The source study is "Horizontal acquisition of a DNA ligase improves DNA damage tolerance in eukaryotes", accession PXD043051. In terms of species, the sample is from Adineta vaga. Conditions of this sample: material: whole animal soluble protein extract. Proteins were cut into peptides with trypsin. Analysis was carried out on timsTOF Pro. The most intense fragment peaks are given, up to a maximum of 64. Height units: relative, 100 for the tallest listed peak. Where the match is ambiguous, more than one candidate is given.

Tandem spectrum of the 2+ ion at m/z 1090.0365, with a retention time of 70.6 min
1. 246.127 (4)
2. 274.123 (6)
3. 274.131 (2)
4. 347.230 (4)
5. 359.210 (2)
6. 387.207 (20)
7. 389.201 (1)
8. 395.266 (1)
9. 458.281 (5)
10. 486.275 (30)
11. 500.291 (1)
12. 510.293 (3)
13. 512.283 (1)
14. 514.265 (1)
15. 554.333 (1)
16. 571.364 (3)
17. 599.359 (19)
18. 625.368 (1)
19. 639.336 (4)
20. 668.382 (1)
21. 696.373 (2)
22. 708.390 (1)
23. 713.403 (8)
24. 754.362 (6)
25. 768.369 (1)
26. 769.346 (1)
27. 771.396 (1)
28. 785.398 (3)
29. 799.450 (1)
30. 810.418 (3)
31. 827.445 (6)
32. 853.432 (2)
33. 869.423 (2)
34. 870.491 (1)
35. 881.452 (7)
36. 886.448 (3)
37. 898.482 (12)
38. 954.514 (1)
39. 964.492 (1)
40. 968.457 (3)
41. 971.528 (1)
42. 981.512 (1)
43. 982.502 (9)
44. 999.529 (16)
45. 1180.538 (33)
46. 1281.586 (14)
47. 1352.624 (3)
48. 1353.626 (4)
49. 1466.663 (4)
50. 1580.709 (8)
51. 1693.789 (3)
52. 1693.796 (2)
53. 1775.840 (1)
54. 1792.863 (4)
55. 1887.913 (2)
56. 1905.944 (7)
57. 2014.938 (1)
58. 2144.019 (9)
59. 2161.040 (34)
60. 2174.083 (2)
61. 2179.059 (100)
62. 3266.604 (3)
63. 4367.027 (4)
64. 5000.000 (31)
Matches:
1. C(+57.02)ILVINNATPDDVDEYSIK (0.99)
Elemental formula: C94H151N23O34S
Calculated monoisotopic mass: 2178.0515 Da
Error: +3.2 ppm
Bonds covered: 14 of 18
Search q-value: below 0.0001
Measured neutral mass: 2178.058 Da
Residues the ladder does not order: C1-I2, P10-D11, S17-K19
Ions assigned:
1. 246.127 (4) "a2"
2. 274.123 (6) "b2"
3. 274.131 (2) "?"
4. 347.230 (4) "y3"
5. 359.210 (2) "a3"
6. 387.207 (20) "b3"
7. 389.201 (1) "?"
8. 395.266 (1) "?"
9. 458.281 (5) "a4"
10. 486.275 (30) "b4"
11. 500.291 (1) "?"
12. 510.293 (3) "y4"
13. 512.283 (1) "?"
14. 514.265 (1) "?"
15. 554.333 (1) "?"
16. 571.364 (3) "a5"
17. 599.359 (19) "b5"
18. 625.368 (1) "?"
19. 639.336 (4) "y5"
20. 668.382 (1) "?"
21. 696.373 (2) "b6-NH3"
22. 708.390 (1) "?"
23. 713.403 (8) "b6"
24. 754.362 (6) "y6"
25. 768.369 (1) "?"
26. 769.346 (1) "?"
27. 771.396 (1) "?"
28. 785.398 (3) "?"
29. 799.450 (1) "a7"
30. 810.418 (3) "b7-NH3"
31. 827.445 (6) "b7"
32. 853.432 (2) "y7"
33. 869.423 (2) "?"
34. 870.491 (1) "a8"
35. 881.452 (7) "b8-NH3"
36. 886.448 (3) "?"
37. 898.482 (12) "b8"
38. 954.514 (1) "?"
39. 964.492 (1) "?"
40. 968.457 (3) "y8"
41. 971.528 (1) "?"
42. 981.512 (1) "b9-H2O"
43. 982.502 (9) "b9-NH3"
44. 999.529 (16) "b9"
45. 1180.538 (33) "y10"
46. 1281.586 (14) "y11"
47. 1352.624 (3) "y12"
48. 1353.626 (4) "y12 M+1"
49. 1466.663 (4) "y13"
50. 1580.709 (8) "y14"
51. 1693.789 (3) "y15"
52. 1693.796 (2) "?"
53. 1775.840 (1) "y16-NH3"
54. 1792.863 (4) "y16"
55. 1887.913 (2) "?"
56. 1905.944 (7) "y17"
57. 2014.938 (1) "b18-H2O"
58. 2144.019 (9) "?"
59. 2161.040 (34) "?"
60. 2174.083 (2) "?"
61. 2179.059 (100) "parent"
62. 3266.604 (3) "?"
63. 4367.027 (4) "?"
64. 5000.000 (31) "?"